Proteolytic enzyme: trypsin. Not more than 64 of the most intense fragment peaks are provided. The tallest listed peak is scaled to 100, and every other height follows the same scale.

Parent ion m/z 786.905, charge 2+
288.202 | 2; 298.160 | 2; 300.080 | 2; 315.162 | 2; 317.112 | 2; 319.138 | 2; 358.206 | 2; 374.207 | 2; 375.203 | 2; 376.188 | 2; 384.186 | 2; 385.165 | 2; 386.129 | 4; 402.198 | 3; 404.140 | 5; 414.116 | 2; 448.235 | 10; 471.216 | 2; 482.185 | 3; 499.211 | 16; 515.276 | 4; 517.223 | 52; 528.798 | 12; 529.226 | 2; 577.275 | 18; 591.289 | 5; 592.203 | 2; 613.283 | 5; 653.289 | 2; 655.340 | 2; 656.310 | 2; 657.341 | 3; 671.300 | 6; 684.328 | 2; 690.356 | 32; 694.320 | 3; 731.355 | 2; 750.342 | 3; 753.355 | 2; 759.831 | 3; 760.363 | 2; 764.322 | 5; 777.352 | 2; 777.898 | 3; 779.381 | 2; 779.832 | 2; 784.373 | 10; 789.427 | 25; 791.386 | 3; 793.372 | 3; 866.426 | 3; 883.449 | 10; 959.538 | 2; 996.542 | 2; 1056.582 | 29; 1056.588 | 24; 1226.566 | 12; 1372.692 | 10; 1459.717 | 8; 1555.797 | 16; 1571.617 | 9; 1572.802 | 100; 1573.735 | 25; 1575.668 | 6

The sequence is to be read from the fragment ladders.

The neutral mass of the precursor (m/z 786.905, 2+) is 1571.795 Da.

y series, read from the C-terminus, beginning at water plus a proton (19.018):
y2 288.202: +269.184 = maybe L/I + R; order not shown
y3 448.235: +160.033 = C(+57.02)
y4 577.275: +129.040 = E
y5 690.356: +113.081 = L/I
y6 789.427: +99.071 = V
y8 959.538: +170.111 = maybe A + V, or G + L/I; order not shown
y9 1056.588: +97.050 = P
y? 1372.692: +316.104 = a gap (residues unknown)
y? 1459.717: +87.025 = S
Last y ion to whole peptide (MH+): 113.09 = L/I

Reading from the N-terminal end, the b series starts at a proton (1.007):
b? 315.162: +314.155 = maybe K + W, or Q + W; order not shown
b? 402.198: +87.036 = S
b? 517.223: +115.025 = D
b? 671.300: +154.077 = maybe G + P; order not shown
b? 784.373: +113.073 = L/I
b? 883.449: +99.076 = V
b? 996.542: +113.093 = L/I

Given the precursor mass, the b ion at 315.162 and the y ion at 1372.692 break bonds that are 114.04 apart: N
Given the precursor mass, the b ion at 671.300 and the y ion at 959.538 break bonds that are 57.03 apart: G

That gives LSNSDPGLVLEC(cam)[gap 269.184]; these steps do not settle the rest. L is written for L/I.

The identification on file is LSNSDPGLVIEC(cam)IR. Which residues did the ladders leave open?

Gap 269.184 -> IR (269.185)
The peptide's calculated mass is 1571.798 Da.

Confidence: very high, 99%
Annotated peaks:
288.202 y2
448.235 y3
577.275 y4
690.356 y5
789.427 y6
959.538 y8
1056.588 y9
528.798 y9²⁺
1372.692 y12
1459.717 y13
315.162 b3
402.198 b4
517.223 b5
671.300 b7
784.373 b8
883.449 b9
996.542 b10
384.186 b4-H2O
385.165 b4-NH3
499.211 b5-H2O
653.289 b7-H2O
866.426 b9-NH3
374.207 a4
777.898 precursor-H2O²⁺
1572.802 precursor
317.112 int. NSD
404.140 int. SNSD